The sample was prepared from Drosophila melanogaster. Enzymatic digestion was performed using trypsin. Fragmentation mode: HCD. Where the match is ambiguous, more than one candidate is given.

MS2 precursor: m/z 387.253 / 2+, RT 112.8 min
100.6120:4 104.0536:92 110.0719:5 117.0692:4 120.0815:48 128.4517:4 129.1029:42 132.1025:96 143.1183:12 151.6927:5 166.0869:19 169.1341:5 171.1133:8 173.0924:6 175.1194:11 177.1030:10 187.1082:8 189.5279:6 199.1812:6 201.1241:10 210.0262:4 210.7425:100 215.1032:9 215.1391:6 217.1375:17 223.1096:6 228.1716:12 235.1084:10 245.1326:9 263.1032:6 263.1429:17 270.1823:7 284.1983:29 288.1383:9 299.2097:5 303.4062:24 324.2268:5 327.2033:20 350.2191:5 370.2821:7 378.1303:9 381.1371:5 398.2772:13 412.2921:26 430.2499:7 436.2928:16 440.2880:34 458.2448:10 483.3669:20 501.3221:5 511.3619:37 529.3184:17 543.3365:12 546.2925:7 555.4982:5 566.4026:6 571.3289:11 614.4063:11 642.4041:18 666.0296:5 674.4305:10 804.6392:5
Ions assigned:
- 132.1025: y_1 +L
- 263.1429: y_2 +M
- 674.4305: y_6
- 228.1716: b_2 +VK
- 398.2772: b_4 +GI
- 511.3619: b_5 +L
- 642.4041: b_6 +M
- 245.1326: y_2-H2O
- 370.2821: a_4
- 483.3669: a_5
- 614.4063: a_6
- 284.1983: internal-GIL
- 299.2097: internal-KGI
- 412.2921: internal-KGIL
- 104.0536: M immonium
Call: VKGILML [0.95]
Modified residues: none; Formula: C36H68N8O8S; Calculated monoisotopic mass: 772.4881 Da; Matched intensity: 40%; Bonds covered: 5 of 6; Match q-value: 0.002; Taxon: Drosophila melanogaster; Order not shown by the fragments: G3-I4